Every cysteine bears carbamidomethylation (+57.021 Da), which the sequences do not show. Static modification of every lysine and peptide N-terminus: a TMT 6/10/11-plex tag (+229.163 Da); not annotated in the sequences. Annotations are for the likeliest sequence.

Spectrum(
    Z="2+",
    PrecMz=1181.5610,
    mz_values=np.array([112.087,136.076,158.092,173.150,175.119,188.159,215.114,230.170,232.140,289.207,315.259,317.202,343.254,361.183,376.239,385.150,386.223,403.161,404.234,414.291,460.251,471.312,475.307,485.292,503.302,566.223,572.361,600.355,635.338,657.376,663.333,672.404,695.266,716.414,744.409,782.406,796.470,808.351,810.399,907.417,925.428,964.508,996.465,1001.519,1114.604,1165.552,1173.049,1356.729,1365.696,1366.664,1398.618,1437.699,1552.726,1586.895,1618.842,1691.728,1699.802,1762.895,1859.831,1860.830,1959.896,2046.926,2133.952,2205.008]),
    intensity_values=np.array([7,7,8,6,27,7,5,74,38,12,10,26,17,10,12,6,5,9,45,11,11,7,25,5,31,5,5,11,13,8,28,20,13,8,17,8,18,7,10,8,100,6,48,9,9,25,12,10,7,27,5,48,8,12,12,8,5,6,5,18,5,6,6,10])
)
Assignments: y1 = 175.119; y2 = 232.140; y3 = 361.183; y4 = 460.251; y6 = 672.404; y8 = 964.508; y11 = 1366.664; y12 = 1437.699; y13 = 1552.726; y14 = 1699.802; y15 = 1859.831; b1 = 317.202; b2 = 404.234; b3 = 503.302; b4 = 663.333; b5 = 810.399; b6 = 925.428; b7 = 996.465; b10 = 1398.618; y1-NH3 = 158.092; y2-NH3 = 215.114; y9-NH3 = 1165.552; b2-H2O = 386.223; b3-H2O = 485.292; b6-H2O = 907.417; a1 = 289.207; a2 = 376.239; a3 = 475.307; a4 = 635.338; a5 = 782.406; precursor-NH3²⁺ = 1173.049; internal PSW[Dioxidation]-H2O = 385.150; internal PSW[Dioxidation] = 403.161; internal PSW[Dioxidation]Y = 566.223; internal PSW[Dioxidation]YE = 695.266; internal PSW[Dioxidation]YEL = 808.351; immonium R-NH3 = 112.087; immonium Y = 136.076; cleaved tag = 230.170
Match: SSVCFDAPSW[Dioxidation]YELVVEGR
Confidence: 90%
Monoisotopic mass: 2361.1150 Da; Precursor error: -3.2 ppm; Backbone bonds with an ion: 13 of 17; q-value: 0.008; Residues whose order the peaks leave open: P8-W10, Y11-E12, L13-V14

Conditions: Biological source: Staphylococcus aureus. Sample conditions: tmt mix: ticagrelor doses and temperatures (2D thermal proteome profiling). Proteolysis was carried out with trypsin. Data were collected on Q Exactive.